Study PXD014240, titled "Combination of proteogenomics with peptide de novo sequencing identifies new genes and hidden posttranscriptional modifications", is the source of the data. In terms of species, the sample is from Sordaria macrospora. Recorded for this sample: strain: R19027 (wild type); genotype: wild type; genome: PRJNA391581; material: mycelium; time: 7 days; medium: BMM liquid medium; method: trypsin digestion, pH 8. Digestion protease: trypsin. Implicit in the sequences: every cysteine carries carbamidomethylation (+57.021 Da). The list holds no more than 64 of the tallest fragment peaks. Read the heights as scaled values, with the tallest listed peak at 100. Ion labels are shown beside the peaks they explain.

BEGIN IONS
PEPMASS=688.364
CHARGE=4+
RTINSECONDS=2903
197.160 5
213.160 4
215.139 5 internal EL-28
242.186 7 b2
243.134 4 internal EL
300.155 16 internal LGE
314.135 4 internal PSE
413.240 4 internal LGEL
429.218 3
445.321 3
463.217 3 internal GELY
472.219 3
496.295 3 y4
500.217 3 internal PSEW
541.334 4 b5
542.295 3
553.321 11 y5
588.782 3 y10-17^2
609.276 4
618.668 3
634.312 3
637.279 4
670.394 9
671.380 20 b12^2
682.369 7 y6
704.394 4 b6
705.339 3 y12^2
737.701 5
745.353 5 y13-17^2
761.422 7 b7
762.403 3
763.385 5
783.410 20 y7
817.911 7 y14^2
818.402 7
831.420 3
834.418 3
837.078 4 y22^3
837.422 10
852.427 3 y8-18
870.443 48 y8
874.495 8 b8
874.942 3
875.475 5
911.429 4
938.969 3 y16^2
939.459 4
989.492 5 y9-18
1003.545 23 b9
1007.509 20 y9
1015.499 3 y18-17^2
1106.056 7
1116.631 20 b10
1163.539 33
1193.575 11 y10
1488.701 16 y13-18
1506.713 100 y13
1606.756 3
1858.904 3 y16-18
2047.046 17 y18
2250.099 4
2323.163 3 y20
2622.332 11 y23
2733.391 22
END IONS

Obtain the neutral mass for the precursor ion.
2749.427 Da, found by subtracting 1.00728 from the m/z and multiplying the difference by 4.

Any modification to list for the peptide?
No, none.

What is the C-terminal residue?
Arginine (R)

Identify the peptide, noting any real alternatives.
- KLGELYGLELKPSEWHSTEGHALR	0.99

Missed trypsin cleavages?
Number missed: 1, directly after K1.